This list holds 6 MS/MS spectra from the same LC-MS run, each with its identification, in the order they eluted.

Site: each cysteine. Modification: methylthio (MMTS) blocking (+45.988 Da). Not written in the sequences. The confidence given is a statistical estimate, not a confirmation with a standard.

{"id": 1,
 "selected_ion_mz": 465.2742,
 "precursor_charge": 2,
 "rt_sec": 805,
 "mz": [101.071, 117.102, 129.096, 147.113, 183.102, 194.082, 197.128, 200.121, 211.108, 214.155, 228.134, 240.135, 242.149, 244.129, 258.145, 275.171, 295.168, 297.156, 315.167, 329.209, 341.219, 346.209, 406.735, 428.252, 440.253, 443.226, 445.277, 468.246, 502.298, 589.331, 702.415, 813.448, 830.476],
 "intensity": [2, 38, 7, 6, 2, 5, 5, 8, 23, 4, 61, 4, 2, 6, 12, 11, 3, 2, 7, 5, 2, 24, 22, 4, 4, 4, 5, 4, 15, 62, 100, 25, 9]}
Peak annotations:
| m/z | ion |
|---|---|
| 101.071 | imm. Q |
| 147.113 | y1 |
| 211.108 | b2-NH3 |
| 214.155 | int(QI-CO) |
| 228.134 | b2 |
| 242.149 | int(QI) |
| 244.129 | int(SGV) |
| 258.145 | y2-NH3 |
| 275.171 | y2 |
| 295.168 | y6++ |
| 315.167 | int(SGVA) |
| 341.219 | b3 |
| 346.209 | y3 |
| 406.735 | y8-H2O++ |
| 428.252 | b4 |
| 445.277 | y4 |
| 468.246 | b5-NH3 |
| 502.298 | y5 |
| 589.331 | y6 |
| 702.415 | y7 |
| 813.448 | y8-NH3 |
| 830.476 | y8 |
First choice: VQISGVAQK (almost certain, 99%)
Molecular formula: C40H72N12O13
Share of listed intensity explained: 83%
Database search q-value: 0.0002

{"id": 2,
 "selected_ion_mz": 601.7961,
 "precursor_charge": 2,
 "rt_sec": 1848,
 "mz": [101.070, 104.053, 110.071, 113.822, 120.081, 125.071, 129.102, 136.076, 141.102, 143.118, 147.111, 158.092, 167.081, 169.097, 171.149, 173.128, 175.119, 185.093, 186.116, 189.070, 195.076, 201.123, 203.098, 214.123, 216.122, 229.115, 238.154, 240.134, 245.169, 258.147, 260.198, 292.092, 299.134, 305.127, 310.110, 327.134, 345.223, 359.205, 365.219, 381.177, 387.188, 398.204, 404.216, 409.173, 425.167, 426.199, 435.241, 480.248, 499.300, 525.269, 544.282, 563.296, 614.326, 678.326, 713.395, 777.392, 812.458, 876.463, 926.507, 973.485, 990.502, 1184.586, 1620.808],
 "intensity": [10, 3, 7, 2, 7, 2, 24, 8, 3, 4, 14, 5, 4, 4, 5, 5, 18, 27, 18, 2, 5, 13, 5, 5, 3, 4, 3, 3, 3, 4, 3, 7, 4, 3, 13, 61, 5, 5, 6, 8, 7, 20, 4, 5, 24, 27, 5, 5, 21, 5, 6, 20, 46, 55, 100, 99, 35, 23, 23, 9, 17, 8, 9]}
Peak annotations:
| m/z | ion |
|---|---|
| 101.070 | imm. Q |
| 104.053 | imm. M |
| 158.092 | y1-NH3 |
| 175.119 | y1 |
| 185.093 | a2 |
| 195.076 | b2-H2O |
| 299.134 | a3 |
| 305.127 | y2-NH3 |
| 327.134 | b3 |
| 398.204 | a4 |
| 409.173 | b4-NH3 |
| 426.199 | b4 |
| 435.241 | y3 |
| 499.300 | y4-CH4SO |
| 525.269 | b5 |
| 544.282 | y9++ |
| 563.296 | y4 |
| 614.326 | y5-CH4SO |
| 678.326 | y5 |
| 713.395 | y6-CH4SO |
| 777.392 | y6 |
| 812.458 | y7-CH4SO |
| 876.463 | y7 |
| 926.507 | y8-CH4SO |
| 973.485 | y8-NH3 |
| 990.502 | y8 |
First choice: DPNVVDQIM[Oxidation]R (almost certain, 99%)
Molecular formula: C49H83N15O18S
Share of listed intensity explained: 72%
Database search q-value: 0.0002

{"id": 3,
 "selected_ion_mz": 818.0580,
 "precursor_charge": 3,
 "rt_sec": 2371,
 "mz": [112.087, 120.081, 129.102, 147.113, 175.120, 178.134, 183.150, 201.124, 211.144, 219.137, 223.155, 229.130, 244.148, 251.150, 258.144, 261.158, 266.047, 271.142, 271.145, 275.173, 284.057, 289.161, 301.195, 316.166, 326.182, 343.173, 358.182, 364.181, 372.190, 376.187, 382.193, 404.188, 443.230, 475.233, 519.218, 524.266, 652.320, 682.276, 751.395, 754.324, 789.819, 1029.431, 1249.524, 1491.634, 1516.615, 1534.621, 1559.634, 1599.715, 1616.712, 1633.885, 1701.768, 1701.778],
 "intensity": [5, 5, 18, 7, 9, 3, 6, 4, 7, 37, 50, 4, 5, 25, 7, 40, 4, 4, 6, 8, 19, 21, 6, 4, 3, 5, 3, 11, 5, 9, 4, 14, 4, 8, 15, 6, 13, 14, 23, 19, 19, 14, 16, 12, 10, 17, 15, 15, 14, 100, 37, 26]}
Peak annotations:
| m/z | ion |
|---|---|
| 129.102 | y1-H2O |
| 147.113 | y1 |
| 223.155 | a2 |
| 251.150 | b2 |
| 258.144 | y2-NH3 |
| 271.142 | int(AAAG) |
| 275.173 | y2 |
| 364.181 | b3-H2O |
| 372.190 | y3-H2O |
| 382.193 | b3 |
| 524.266 | b5 |
| 652.320 | b7 |
| 751.395 | b8 |
| 1029.431 | y9 |
| 1249.524 | y11 |
| 1491.634 | y13 |
| 1701.768 | y15 |
First choice: HIMAAAGVPIIEGYHGDDQSDQK (highly likely, 90%)
Molecular formula: C105H162N30O36S
Share of listed intensity explained: 34%
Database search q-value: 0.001
Protein match: Methylcrotonoyl-CoA carboxylase subunit alpha, mitochondrial (EOD39_0615, A0A444TZ89)
Position in protein: 354-376

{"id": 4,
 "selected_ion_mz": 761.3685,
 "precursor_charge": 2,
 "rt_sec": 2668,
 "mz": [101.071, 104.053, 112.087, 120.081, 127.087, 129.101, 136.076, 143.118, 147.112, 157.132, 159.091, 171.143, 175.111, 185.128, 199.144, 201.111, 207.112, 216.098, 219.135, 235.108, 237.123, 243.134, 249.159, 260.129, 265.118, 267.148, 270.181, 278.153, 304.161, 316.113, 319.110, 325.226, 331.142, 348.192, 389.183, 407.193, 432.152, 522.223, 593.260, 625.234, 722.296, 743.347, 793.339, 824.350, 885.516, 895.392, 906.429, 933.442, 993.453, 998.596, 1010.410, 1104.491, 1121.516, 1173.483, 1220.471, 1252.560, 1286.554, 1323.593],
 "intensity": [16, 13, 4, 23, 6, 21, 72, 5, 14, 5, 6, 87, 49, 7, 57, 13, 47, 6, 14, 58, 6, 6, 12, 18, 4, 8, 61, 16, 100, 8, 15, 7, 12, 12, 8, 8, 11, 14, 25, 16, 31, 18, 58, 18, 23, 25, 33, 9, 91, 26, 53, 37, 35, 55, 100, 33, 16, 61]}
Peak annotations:
| m/z | ion |
|---|---|
| 101.071 | imm. Q |
| 104.053 | imm. M |
| 129.101 | y1-H2O |
| 147.112 | y1 |
| 199.144 | b2 |
| 270.181 | b3 |
| 278.153 | y2 |
| 316.113 | int(EAD) |
| 331.142 | int(AMQ) |
| 389.183 | y3-H2O |
| 407.193 | y3 |
| 522.223 | y4 |
| 593.260 | y5 |
| 722.296 | y6 |
| 793.339 | y7 |
| 906.429 | y8 |
| 993.453 | y9 |
| 1104.491 | y10-NH3 |
| 1121.516 | y10 |
| 1252.560 | y11 |
| 1323.593 | y12 |
First choice: VVAMQSLAEADEMK (almost certain, 99%)
Molecular formula: C63H108N16O23S2
Share of listed intensity explained: 40%
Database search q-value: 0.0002

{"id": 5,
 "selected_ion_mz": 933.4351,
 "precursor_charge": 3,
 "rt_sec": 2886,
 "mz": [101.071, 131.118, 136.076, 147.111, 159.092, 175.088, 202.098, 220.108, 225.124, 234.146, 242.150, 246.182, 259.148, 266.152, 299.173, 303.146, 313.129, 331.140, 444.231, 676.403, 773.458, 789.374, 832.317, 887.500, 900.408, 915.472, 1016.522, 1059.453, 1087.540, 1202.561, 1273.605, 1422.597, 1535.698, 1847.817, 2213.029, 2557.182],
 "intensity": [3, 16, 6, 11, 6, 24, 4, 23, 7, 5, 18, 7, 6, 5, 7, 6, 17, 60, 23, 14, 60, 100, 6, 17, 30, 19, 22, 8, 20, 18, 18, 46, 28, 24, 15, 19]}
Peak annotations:
| m/z | ion |
|---|---|
| 101.071 | imm. Q |
| 136.076 | imm. Y |
| 147.111 | y1 |
| 159.092 | imm. W |
| 225.124 | b2-NH3 |
| 242.150 | b2 |
| 246.182 | y2 |
| 266.152 | int(PPA) |
| 299.173 | b3 |
| 676.403 | y6 |
| 773.458 | y7 |
| 887.500 | y8 |
| 2213.029 | y19 |
| 2557.182 | y22 |
First choice: LQGTWNEMGDKYNNMENPPAYVVK (highly likely, 90%)
Molecular formula: C123H184N32O39S2
Share of listed intensity explained: 27%
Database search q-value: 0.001

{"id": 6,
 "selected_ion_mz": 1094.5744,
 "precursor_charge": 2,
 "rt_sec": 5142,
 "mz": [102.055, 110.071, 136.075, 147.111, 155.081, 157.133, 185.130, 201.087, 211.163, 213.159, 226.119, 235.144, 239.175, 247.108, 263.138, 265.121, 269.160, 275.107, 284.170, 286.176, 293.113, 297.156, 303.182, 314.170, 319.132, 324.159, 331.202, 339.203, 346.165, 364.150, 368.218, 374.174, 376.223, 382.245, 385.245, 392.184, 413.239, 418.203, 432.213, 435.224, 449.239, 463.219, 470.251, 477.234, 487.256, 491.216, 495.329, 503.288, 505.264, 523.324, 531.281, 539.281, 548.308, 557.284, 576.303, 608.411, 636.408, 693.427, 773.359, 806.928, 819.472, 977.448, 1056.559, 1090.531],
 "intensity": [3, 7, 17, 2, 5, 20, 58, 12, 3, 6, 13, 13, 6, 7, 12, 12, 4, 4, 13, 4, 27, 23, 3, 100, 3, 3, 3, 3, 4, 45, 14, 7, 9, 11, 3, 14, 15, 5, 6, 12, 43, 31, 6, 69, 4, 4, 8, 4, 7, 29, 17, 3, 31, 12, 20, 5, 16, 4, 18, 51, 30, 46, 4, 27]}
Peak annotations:
| m/z | ion |
|---|---|
| 102.055 | imm. E |
| 110.071 | imm. H |
| 136.075 | imm. Y |
| 147.111 | y1 |
| 155.081 | int(PG) |
| 157.133 | a2 |
| 185.130 | b2 |
| 201.087 | int(AE) |
| 226.119 | int(PGA) |
| 235.144 | int(YV-CO) |
| 263.138 | int(YV) |
| 265.121 | int(EY-CO) |
| 284.170 | y2 |
| 286.176 | a3 |
| 293.113 | int(EY) |
| 297.156 | int(PGAA) |
| 314.170 | b3 |
| 364.150 | int(AEY) |
| 392.184 | int(EYV) |
| 449.239 | a4 |
| 463.219 | int(AEYV) |
| 470.251 | y3 |
| 477.234 | b4 |
| 523.324 | int(PGAALL) |
| 548.308 | a5 |
| 557.284 | y4 |
| 576.303 | b5 |
| 773.359 | y6 |
| 806.928 | y15++ |
| 977.448 | y8 |
| 1090.531 | y9 |
First choice: LAEYVPGAALLLGFSESWHK (almost certain, 99%)
Molecular formula: C104H154N24O28
Share of listed intensity explained: 77%
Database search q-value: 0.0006
Protein match: Vitellogenin (EOD39_12989, A0A662YPP2)
Position in protein: 1275-1294

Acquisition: The sample comes from Acipenser baerii. Comparative proteomic study of eggs and ovarian fluid collected from the same five hormonally stimulated Siberian sturgeon females in the spawning season. The aim was to characterise the protein composition of both materials and identify differentially abundant proteins and their functions. The digesting enzyme was trypsin. Tandem mass spectra were obtained on Orbitrap Exploris 480.